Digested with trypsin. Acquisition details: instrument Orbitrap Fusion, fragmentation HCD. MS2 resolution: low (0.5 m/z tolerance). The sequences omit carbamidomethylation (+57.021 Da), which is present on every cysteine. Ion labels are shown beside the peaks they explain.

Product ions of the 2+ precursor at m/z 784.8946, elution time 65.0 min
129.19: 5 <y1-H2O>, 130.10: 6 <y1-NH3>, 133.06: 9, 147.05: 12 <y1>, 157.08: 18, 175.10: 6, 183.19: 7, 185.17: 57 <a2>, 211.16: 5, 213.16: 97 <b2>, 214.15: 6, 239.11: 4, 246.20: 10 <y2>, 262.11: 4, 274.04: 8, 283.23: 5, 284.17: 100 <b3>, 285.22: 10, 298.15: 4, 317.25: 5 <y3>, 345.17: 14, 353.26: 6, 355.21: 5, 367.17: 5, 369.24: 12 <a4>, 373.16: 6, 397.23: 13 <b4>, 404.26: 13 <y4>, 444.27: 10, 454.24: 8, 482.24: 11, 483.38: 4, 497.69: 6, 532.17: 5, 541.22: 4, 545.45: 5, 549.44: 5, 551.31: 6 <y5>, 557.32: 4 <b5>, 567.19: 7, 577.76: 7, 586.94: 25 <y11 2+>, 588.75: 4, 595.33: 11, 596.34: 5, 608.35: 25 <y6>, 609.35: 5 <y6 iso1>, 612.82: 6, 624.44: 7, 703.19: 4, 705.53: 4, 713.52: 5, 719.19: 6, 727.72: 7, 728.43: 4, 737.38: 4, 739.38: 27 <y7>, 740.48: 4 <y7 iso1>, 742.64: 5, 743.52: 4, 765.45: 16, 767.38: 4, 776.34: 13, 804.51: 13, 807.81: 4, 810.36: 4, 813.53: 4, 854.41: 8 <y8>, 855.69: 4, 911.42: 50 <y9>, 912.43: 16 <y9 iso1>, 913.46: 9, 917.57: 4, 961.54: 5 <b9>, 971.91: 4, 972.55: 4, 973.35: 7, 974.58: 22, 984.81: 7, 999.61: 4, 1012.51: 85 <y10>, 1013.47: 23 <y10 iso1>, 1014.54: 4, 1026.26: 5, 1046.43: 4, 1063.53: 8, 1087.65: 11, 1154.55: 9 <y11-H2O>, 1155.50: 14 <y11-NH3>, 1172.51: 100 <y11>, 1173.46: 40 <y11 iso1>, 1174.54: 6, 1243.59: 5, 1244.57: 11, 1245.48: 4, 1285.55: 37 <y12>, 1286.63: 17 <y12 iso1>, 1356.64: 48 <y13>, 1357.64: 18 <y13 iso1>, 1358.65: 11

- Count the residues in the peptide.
  Number of residues: 15.

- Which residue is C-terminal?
  It is lysine (K).

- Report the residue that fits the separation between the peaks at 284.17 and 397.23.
  The separation is 113.06, consistent with leucine or isoleucine (L/I) at residue mass 113.08.

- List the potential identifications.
  VLALCTGDMGFSAVK
Conf.: 0.99

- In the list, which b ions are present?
  b2, b3, b4, b5 and b9.